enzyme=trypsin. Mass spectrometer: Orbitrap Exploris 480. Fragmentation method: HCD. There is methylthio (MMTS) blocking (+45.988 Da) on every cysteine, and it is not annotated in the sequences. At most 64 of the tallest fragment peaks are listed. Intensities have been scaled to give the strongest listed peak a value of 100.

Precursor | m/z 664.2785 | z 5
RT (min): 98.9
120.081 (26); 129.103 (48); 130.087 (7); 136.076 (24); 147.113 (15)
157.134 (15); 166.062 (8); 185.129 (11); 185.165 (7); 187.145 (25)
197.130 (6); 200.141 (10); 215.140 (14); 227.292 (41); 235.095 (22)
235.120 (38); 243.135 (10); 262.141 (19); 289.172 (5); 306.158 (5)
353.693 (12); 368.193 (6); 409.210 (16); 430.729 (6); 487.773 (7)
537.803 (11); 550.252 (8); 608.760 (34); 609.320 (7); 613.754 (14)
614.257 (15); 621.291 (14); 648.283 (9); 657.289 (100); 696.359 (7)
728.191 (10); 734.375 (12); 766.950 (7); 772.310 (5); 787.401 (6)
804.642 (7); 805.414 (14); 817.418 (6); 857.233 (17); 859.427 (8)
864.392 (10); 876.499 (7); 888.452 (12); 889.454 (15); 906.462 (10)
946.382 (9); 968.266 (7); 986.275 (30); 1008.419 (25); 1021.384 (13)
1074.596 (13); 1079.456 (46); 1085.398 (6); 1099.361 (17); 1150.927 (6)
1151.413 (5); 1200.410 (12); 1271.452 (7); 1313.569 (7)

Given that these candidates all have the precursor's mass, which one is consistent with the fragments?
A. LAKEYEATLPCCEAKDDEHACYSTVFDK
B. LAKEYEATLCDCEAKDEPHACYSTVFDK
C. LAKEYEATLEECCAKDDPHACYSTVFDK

Answer: C
Matched b and y fragment ions: 16 for A, 17 for B and 19 for C.

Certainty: high
Peaks accounted for:
- y11^2, 657.289
- y1-18, 129.103
- y9, 1079.456
- internal PH, 235.120
- y10^2, 608.760
- Imm-F, 120.081
- y8, 1008.419
- internal TL-28, 187.145
- Imm-Y, 136.076
- y2, 262.141
- y3, 409.210
- a2, 157.134
- y1, 147.113
- b7, 805.414
- internal TL, 215.140
- b6, 734.375
- b8-18, 888.452
- b2, 185.129
- internal LE, 243.135
- internal AK, 200.141
- b8, 906.462
- y11-18^2, 648.283
- y16^2, 946.382
- y7, 859.427
- internal KEYE, 550.252
- y1-17, 130.087
- y11, 1313.569
- y6, 696.359
- y19^3, 766.950
- y20^3, 804.642
- internal TL-18, 197.130
- y18^2, 1085.398
- b7-18, 787.401
- internal PHA, 306.158
- y13^2, 772.310